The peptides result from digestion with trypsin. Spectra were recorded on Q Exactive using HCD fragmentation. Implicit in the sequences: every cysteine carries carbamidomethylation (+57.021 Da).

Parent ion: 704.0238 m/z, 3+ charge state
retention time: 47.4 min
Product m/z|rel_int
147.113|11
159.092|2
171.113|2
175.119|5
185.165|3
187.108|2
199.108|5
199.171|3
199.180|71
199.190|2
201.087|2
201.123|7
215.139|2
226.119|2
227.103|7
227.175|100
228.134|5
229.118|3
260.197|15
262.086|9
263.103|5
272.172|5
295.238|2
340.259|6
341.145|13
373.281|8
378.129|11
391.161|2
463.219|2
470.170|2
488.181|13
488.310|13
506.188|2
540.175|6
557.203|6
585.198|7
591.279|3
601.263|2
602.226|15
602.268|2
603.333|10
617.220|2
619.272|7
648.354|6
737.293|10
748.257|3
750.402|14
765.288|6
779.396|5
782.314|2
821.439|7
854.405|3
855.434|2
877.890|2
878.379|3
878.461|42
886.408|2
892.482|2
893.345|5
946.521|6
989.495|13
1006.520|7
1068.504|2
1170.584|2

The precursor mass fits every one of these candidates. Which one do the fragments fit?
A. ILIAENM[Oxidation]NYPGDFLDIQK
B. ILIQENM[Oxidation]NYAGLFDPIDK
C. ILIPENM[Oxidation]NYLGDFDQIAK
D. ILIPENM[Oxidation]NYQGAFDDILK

ILIPENM[Oxidation]NYQGAFDDILK, choice D. For the b and y ions, the match counts are 4 for A, 3 for B, 4 for C and 11 for D.

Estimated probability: 0.99
Explained peaks: 147.113 y(1) | 260.197 y(2) | 373.281 y(3) | 488.310 y(4) | 603.333 y(5) | 750.402 y(6) | 821.439 y(7) | 878.461 y(8) | 1006.520 y(9) | 227.175 b(2) | 340.259 b(3) | 989.495 y(9)-NH3 | 199.180 a(2) | 199.108 int PE-CO | 201.123 int DI-CO | 227.103 int PE | 229.118 int DI | 262.086 int NM[Oxidation] | 263.103 int FD | 341.145 int PEN | 378.129 int FDD | 391.161 int GAFD | 488.181 int PENM[Oxidation] | 602.226 int PENM[Oxidation]N | 765.288 int PENM[Oxidation]NY